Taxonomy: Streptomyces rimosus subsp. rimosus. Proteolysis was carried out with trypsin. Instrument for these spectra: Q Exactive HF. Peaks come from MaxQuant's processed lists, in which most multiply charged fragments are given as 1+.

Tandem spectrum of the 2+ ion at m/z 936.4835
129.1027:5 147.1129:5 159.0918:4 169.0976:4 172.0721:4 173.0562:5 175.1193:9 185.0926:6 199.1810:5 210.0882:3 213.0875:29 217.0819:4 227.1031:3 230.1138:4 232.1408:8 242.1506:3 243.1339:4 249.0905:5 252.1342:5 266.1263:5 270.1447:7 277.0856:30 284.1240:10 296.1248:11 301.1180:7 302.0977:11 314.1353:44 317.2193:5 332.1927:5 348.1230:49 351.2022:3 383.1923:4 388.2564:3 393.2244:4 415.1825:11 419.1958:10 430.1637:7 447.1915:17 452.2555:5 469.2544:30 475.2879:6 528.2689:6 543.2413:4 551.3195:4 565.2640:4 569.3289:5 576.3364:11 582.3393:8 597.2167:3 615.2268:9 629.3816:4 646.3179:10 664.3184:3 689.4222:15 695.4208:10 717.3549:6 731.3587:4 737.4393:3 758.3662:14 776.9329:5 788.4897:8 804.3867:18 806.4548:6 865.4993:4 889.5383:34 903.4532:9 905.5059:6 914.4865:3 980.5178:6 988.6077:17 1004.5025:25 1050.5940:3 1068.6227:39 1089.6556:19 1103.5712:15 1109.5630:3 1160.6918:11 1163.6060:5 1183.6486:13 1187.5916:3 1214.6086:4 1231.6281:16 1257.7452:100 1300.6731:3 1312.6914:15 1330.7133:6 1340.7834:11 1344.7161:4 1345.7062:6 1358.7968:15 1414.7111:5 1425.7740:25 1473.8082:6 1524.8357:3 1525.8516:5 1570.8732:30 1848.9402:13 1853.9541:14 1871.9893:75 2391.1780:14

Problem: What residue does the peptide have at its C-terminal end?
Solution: K, that is, lysine.

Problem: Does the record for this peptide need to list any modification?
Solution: Yes, report oxidation on M1.

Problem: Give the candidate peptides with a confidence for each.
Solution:
1) M(ox)EAVLEDPYILIHQGK	99%

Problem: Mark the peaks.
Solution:
147.1129	y1
332.1927	y3
469.2544	y4
582.3393	y5
695.4208	y6
1068.6227	y9
1183.6486	y10
1312.6914	y11
1425.7740	y12
1524.8357	y13
277.0856	b2
348.1230	b3
447.1915	b4
129.1027	y1-18
213.0875	b2-64
284.1240	b3-64
383.1923	b4-64
249.0905	a2
419.1958	a4
737.4393	int(PYILIH)
1525.8516	y13 isotope

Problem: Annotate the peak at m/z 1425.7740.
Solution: Assignment for m/z 1425.7740: y12, i.e. the last 12 residues (LEDPYILIHQGK), charge 1+.

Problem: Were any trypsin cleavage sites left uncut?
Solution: There are none.

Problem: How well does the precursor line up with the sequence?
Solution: The expected m/z is 936.4822, making the error +1.4 ppm.

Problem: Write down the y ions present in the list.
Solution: y1, y3, y4, y5, y6, y9, y10, y11, y12 and y13.